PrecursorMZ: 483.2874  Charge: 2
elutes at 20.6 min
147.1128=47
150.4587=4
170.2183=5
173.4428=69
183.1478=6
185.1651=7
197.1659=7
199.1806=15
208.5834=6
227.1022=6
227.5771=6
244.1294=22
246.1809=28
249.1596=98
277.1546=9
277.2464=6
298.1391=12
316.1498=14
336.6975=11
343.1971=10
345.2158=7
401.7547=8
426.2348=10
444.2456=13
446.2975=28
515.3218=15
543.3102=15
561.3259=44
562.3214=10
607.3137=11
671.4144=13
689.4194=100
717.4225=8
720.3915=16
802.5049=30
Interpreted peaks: y1 (147.11) | y2 (246.18) | y4 (446.30) | y5 (561.33) | y6 (689.42) | y6²⁺ (345.22) | y7 (802.50) | y7²⁺ (401.75) | b2 (277.15) | b5 (607.31) | b6 (720.39) | y5-H2O (543.31) | y6-H2O (671.41) | y6-NH3²⁺ (336.70) | a2 (249.16) | internal KD (244.13) | internal DSI-H2O (298.14) | internal DSI (316.15) | internal LKDS (444.25)
Rank 1: YLKDSIVK
ID confidence: secure
Chemical formula: C45H76N10O13
Monoisotopic mass: 964.5593 Da
Precursor error: +0.9 ppm
Matched intensity: 73%
Taxon: Clostridioides difficile
Measured neutral mass: 964.560 Da
Order not fixed by the main ion series: none

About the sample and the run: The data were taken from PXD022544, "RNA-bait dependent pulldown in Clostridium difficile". Sample species: Clostridioides difficile 630. Cleaved with trypsin. These are HCD spectra acquired on Orbitrap Fusion.